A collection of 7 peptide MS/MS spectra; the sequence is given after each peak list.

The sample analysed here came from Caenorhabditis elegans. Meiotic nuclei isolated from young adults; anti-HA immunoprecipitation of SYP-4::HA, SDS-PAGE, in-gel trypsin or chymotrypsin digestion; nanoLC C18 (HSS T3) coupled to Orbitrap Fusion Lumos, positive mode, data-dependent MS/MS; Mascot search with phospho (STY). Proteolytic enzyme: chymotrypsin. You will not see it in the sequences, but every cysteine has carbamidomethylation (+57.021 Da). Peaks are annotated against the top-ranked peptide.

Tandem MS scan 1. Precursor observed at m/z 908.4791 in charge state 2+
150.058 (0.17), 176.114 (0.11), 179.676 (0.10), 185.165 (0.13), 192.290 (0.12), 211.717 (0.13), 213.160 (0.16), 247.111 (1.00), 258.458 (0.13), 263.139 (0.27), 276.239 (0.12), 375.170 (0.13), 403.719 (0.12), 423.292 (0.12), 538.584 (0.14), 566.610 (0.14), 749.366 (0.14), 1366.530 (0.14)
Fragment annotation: 150.06 -> y1 | 247.11 -> y2 | 375.17 -> y3 | 213.16 -> b2 | 185.17 -> a2
Candidates, best first: {"LVNFGPVNIGM(+15.99)AVIQPM": 0.90}
Cleavages seen: 4 of 16
From protein: Pept_C1 domain-containing protein (CELE_R07E3.1, Q21810)
Termini: one end was not made by the enzyme

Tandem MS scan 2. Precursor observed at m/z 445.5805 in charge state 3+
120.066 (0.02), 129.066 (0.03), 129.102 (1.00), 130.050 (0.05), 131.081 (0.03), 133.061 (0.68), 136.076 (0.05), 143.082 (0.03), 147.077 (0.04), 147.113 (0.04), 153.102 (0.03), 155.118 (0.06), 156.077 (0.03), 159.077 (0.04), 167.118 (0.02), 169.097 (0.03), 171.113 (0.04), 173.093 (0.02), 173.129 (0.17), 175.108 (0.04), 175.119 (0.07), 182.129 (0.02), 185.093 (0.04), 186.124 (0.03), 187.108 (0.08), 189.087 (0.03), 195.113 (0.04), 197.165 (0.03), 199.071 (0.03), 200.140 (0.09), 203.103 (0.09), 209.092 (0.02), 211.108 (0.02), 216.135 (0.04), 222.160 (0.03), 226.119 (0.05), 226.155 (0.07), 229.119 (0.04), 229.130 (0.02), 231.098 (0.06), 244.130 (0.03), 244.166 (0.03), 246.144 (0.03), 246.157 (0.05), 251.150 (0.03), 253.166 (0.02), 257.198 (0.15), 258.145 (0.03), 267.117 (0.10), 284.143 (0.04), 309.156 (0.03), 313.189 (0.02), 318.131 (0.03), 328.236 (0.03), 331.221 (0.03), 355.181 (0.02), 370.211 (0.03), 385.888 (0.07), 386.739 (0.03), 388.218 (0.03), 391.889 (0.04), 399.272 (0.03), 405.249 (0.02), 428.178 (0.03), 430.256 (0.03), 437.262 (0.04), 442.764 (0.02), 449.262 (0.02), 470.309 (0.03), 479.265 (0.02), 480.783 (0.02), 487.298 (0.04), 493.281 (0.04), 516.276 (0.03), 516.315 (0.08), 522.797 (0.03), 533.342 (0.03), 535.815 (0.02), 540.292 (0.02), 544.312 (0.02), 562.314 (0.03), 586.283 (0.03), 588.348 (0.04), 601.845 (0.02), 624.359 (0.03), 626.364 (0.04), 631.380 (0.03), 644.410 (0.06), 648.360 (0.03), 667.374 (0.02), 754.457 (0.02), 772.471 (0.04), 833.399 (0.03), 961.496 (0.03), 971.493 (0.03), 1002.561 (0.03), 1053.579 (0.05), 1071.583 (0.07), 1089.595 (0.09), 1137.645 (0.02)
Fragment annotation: 133.06 -> y1 | 246.14 -> y2 | 257.20 -> b2 | 129.10 -> b2^2 | 516.32 -> b5 | 644.41 -> b6 | 772.47 -> b7 | 386.74 -> b7^2 | 437.26 -> b8^2 | 1002.56 -> b9 | 1089.60 -> b10 | 601.85 -> b11^2 | 229.12 -> y2-NH3 | 171.11 -> b3-NH3^2 | 754.46 -> b7-H2O | 1071.58 -> b10-H2O | 131.08 -> int. SA-CO | 159.08 -> int. SA | 189.09 -> int. TS | 200.14 -> int. AK | 203.10 -> int. TE-CO | 231.10 -> int. TE | 318.13 -> int. TES | 388.22 -> int. KTSA
Candidates, best first: {"KKTSAKQTESLN": 0.99}
Cleavages seen: 8 of 11
From protein: ATP synthase F(0) complex subunit B2, mitochondrial (asb-2, Q19126)
Termini: one end was not made by the enzyme

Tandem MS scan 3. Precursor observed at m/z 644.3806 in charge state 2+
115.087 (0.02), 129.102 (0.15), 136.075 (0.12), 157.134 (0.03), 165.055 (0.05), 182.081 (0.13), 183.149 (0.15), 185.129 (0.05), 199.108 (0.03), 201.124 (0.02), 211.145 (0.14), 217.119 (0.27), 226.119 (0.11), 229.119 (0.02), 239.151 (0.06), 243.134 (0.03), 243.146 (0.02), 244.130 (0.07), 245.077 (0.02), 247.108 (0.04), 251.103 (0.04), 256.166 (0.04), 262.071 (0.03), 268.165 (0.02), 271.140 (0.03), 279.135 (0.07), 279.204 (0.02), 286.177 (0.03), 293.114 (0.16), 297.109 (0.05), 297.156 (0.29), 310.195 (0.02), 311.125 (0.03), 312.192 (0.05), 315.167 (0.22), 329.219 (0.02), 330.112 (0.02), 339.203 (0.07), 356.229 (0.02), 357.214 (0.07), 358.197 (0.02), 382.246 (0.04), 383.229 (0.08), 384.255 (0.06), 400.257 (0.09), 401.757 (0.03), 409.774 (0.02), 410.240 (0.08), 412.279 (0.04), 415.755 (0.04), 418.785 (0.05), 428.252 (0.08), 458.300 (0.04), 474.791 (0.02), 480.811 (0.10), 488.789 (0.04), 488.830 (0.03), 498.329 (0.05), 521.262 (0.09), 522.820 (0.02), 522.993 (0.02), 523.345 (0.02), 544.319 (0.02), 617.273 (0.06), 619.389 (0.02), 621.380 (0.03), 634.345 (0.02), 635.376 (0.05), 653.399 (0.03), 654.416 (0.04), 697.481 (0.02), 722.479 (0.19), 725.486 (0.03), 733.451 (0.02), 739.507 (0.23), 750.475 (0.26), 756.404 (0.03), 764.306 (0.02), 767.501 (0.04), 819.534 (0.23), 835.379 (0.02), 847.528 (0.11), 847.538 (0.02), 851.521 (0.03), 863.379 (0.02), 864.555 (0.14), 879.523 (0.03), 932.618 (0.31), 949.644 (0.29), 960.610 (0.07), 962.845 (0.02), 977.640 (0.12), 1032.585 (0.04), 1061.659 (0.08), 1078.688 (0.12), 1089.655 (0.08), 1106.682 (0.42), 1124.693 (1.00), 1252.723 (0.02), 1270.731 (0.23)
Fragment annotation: 182.08 -> y1 | 311.13 -> y2 | 521.26 -> y4 | 634.35 -> y5 | 1032.59 -> y8 | 412.28 -> b3 | 654.42 -> b5 | 767.50 -> b6 | 384.26 -> b6^2 | 864.56 -> b7 | 977.64 -> b8 | 1106.68 -> b9 | 293.11 -> y2-H2O | 239.15 -> b2-NH3 | 523.35 -> b4-NH3 | 750.48 -> b6-NH3 | 847.53 -> b7-NH3 | 960.61 -> b8-NH3 | 480.81 -> b8-NH3^2 | 1089.66 -> b9-NH3 | 739.51 -> a6 | 949.64 -> a8 | 1078.69 -> a9 | 635.38 -> precursor-H2O^2 | 356.23 -> int. KNL | 136.08 -> imm Y
Candidates, best first: {"VRRKNLPIEY": 0.99}
Cleavages seen: 7 of 9
Termini: one end was not made by the enzyme

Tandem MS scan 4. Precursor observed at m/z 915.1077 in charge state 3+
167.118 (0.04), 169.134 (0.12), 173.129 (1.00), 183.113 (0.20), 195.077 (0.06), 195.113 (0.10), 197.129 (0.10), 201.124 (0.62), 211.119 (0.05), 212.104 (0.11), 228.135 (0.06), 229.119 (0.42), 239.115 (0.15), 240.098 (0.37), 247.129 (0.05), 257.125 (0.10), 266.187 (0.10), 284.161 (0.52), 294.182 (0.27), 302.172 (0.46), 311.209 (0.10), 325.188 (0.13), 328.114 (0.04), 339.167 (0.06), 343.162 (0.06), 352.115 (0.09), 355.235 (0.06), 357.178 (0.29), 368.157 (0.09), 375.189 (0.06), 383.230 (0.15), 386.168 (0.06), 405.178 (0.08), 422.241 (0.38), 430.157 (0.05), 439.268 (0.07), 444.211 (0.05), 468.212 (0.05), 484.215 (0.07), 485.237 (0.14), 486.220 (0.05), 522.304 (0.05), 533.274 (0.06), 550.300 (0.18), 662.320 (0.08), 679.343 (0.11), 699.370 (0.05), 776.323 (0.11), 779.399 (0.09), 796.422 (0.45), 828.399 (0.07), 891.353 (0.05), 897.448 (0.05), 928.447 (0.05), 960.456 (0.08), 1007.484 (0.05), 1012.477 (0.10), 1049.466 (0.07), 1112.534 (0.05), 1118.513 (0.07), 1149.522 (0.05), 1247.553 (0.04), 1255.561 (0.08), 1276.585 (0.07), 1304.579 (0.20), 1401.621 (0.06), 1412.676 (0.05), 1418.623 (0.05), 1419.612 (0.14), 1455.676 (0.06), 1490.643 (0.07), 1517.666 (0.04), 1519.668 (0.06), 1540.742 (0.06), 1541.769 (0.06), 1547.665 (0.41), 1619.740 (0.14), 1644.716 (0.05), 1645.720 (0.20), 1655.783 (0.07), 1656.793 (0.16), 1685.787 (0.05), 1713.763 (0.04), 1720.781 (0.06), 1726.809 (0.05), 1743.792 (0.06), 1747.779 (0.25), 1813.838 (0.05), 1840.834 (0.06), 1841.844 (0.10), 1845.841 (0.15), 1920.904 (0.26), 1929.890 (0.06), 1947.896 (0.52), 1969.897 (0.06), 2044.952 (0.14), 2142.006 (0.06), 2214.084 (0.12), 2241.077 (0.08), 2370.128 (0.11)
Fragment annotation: 247.13 -> y2 | 375.19 -> y3 | 699.37 -> y6 | 796.42 -> y7 | 201.12 -> b2 | 302.17 -> b3 | 1655.78 -> b16 | 828.40 -> b16^2 | 1947.90 -> b18 | 2044.95 -> b19 | 2142.01 -> b20 | 2241.08 -> b21 | 229.12 -> y2-H2O | 357.18 -> y3-H2O | 485.24 -> y4-H2O | 486.22 -> y4-NH3 | 779.40 -> y7-NH3 | 183.11 -> b2-H2O | 284.16 -> b3-H2O | 383.23 -> b4-H2O | 1929.89 -> b18-H2O | 1112.53 -> b21-NH3^2 | 173.13 -> a2 | 167.12 -> int. PP-CO | 169.13 -> int. PV-CO | 195.11 -> int. PP | 197.13 -> int. PV | 228.14 -> int. VQ | 257.13 -> int. QQ | 294.18 -> int. PPV | 325.19 -> int. PVQ | 328.11 -> int. PDD | 343.16 -> int. VGAD | 368.16 -> int. QQE-H2O | 386.17 -> int. QQE | 422.24 -> int. PPVQ | 484.22 -> int. DRPD | 550.30 -> int. PPVQQ | 679.34 -> int. PPVQQE
Candidates, best first: {"SITVGADGEKVDRPDDYEPPVQQEV": 0.90}
Cleavages seen: 9 of 24
From protein: Small ribosomal subunit protein eS1 (rps-3A, P48154)
Termini: one end was not made by the enzyme

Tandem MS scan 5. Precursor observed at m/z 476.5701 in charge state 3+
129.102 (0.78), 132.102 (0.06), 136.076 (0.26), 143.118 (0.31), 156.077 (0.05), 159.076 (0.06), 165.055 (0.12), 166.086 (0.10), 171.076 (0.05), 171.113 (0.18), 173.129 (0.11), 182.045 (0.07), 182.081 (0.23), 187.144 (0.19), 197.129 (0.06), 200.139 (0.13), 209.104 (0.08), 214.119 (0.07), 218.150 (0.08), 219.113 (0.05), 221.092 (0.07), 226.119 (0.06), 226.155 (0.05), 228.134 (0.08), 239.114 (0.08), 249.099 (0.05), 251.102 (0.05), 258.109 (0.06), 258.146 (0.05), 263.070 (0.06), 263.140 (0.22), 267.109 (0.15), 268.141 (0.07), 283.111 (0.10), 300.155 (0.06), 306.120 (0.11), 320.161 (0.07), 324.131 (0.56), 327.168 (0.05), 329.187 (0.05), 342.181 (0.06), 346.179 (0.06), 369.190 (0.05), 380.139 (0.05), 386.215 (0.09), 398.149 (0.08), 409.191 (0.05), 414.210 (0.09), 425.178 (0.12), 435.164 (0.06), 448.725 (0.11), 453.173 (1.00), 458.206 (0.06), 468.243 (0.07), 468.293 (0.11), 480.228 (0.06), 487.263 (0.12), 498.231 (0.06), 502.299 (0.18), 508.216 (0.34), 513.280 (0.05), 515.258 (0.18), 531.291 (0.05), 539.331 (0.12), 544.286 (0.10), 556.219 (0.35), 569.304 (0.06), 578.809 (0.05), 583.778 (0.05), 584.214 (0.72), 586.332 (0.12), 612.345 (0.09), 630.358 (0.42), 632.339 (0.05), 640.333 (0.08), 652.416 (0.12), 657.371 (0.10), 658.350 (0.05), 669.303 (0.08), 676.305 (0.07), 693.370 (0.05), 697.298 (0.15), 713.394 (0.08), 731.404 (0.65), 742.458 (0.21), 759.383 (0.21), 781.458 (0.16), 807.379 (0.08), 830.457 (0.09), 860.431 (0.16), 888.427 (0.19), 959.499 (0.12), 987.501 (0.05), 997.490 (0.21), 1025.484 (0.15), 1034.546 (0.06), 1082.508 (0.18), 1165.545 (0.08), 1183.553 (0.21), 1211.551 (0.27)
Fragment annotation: 502.30 -> y4 | 630.36 -> y5 | 731.40 -> y6 | 324.13 -> b3 | 453.17 -> b4 | 584.21 -> b5 | 697.30 -> b6 | 1082.51 -> b9 | 1211.55 -> b10 | 612.35 -> y5-H2O | 713.39 -> y6-H2O | 306.12 -> b3-H2O | 435.16 -> b4-H2O | 159.08 -> a2 | 425.18 -> a4 | 556.22 -> a5 | 669.30 -> a6 | 1183.55 -> a10 | 346.18 -> int. MIT | 380.14 -> int. HEM-H2O | 386.22 -> int. TQR | 398.15 -> int. HEM | 414.21 -> int. QRE | 513.28 -> int. QREV | 515.26 -> int. TQRE
Candidates, best first: {"DAHEMITQREVV": 0.99}
Cleavages seen: 8 of 11
From protein: Mitochondrial prohibitin complex protein 1 (phb-1, Q9BKU4)
Termini: one end was not made by the enzyme

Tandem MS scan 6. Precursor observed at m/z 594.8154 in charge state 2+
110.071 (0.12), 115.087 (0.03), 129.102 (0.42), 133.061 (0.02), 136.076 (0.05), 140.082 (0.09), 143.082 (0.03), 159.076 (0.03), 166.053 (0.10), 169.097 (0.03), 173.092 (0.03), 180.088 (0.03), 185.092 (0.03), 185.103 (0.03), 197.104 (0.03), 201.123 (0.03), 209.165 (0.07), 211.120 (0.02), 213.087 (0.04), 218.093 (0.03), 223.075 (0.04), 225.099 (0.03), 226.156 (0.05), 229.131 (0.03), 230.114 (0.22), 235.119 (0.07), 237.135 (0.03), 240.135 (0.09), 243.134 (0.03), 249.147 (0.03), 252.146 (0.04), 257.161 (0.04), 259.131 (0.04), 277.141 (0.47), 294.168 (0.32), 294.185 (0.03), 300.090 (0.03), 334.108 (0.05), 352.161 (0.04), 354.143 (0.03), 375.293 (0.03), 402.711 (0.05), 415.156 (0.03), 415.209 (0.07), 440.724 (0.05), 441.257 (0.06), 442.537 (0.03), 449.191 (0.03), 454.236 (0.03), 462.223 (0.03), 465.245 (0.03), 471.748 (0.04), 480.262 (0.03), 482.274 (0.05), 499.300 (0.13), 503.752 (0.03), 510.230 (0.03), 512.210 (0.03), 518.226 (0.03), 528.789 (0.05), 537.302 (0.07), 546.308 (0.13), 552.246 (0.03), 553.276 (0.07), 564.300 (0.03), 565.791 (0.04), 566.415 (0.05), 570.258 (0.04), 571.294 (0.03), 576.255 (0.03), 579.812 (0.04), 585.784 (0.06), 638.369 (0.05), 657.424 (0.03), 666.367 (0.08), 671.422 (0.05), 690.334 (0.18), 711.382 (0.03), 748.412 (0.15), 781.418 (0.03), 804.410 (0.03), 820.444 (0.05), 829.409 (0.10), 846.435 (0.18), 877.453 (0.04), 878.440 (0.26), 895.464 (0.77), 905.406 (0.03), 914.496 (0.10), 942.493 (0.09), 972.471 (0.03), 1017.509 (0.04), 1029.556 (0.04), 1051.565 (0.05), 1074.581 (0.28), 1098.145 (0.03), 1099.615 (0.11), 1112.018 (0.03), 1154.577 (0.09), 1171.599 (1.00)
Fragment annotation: 133.06 -> y1 | 230.11 -> y2 | 499.30 -> y4 | 711.38 -> y6 | 895.46 -> y8 | 1051.57 -> y9 | 294.17 -> b2 | 690.33 -> b6 | 846.44 -> b7 | 480.26 -> b8^2 | 528.79 -> b9^2 | 213.09 -> y2-NH3 | 482.27 -> y4-NH3 | 877.45 -> y8-H2O | 878.44 -> y8-NH3 | 277.14 -> b2-NH3 | 829.41 -> b7-NH3 | 415.21 -> b7-NH3^2 | 942.49 -> b8-NH3 | 471.75 -> b8-NH3^2 | 553.28 -> int. PSPDR | 110.07 -> imm H
Candidates, best first: {"HRPSPDRLPN": 0.99}
Cleavages seen: 7 of 9
From protein: Mitochondrial prohibitin complex protein 1 (phb-1, Q9BKU4)
Termini: one end was not made by the enzyme

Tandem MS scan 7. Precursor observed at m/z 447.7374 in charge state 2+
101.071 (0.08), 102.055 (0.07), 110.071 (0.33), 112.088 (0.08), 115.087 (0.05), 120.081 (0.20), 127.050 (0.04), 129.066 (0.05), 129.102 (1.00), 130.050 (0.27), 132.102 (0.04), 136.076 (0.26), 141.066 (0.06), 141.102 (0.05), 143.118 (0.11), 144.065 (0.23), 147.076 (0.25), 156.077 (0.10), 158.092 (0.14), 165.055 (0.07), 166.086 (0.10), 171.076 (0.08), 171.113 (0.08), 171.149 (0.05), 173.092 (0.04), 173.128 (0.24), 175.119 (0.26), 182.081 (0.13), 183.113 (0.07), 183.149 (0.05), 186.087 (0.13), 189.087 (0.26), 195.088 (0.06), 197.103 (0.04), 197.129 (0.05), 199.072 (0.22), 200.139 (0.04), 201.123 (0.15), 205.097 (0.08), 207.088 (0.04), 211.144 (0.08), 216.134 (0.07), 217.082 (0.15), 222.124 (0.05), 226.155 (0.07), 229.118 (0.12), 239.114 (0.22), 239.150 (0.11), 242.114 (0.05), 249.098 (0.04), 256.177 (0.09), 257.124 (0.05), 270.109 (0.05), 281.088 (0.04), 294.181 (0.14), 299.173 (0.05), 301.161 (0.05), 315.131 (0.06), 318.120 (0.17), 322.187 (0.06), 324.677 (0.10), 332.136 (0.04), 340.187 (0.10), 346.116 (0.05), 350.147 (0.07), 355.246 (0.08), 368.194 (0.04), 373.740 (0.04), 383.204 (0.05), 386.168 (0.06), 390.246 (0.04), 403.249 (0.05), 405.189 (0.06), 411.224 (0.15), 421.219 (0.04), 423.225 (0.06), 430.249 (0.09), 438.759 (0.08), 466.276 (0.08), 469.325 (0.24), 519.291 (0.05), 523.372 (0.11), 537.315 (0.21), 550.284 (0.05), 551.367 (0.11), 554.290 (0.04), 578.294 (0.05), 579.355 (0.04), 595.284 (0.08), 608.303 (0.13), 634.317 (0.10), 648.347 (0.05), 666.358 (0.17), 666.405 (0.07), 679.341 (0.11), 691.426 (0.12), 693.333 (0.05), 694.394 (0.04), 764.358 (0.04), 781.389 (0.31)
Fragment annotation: 166.09 -> y1 | 322.19 -> y2 | 537.32 -> y4 | 666.36 -> y5 | 781.39 -> y6 | 229.12 -> b2 | 648.35 -> y5-H2O | 324.68 -> y5-H2O^2 | 764.36 -> y6-NH3 | 201.12 -> a2 | 102.06 -> imm E | 112.09 -> imm R-NH3 | 120.08 -> imm F
Candidates, best first: {"IDESKRF": 0.90}
Cleavages seen: 5 of 6
From protein: 32 kDa beta-galactoside-binding lectin lec-3 (lec-3, Q09581)
Termini: one end was not made by the enzyme